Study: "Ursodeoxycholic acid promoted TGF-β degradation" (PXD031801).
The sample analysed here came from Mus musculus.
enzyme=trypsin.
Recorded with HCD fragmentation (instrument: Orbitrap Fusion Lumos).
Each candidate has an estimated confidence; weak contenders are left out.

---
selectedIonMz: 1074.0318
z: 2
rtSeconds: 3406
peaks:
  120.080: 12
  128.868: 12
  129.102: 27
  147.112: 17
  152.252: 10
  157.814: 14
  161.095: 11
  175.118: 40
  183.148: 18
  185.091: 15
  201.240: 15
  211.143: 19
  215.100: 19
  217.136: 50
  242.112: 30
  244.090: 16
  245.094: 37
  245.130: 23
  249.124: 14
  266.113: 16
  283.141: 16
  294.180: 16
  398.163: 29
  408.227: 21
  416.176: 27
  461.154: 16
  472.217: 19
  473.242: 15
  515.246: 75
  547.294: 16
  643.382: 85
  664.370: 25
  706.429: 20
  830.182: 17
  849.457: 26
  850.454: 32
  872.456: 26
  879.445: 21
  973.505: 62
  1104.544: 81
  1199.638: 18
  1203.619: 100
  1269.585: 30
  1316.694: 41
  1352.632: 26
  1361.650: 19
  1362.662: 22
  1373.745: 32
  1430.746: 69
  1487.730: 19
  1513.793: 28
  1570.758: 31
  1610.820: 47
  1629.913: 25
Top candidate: MLLDPM[+15.9949]GGIVMTNDGNAILR
Probability correct: 99%
Modifications: oxidation on M6 | Intensity explained: 43% | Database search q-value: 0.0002 | Source protein: T-complex protein 1 subunit gamma (Cct3, P80318) | Position in protein: 49-68 | Measured neutral mass: 2146.049 Da | Order not shown by the fragments: M1-L2, L3-D4, P5-M6, N13-D14, G15-L19
Peak assignments:
y1 +R: 175.118
y6: 643.382
y8 +ND: 872.456
y9 +T: 973.505
y10 +M: 1104.544
y11 +V: 1203.619
y12 +I: 1316.694
y13 +G: 1373.745
y14 +G: 1430.746
b2 +ML: 245.130
b4 +LD: 473.242
y16-CH4SO: 1610.820
a2: 217.136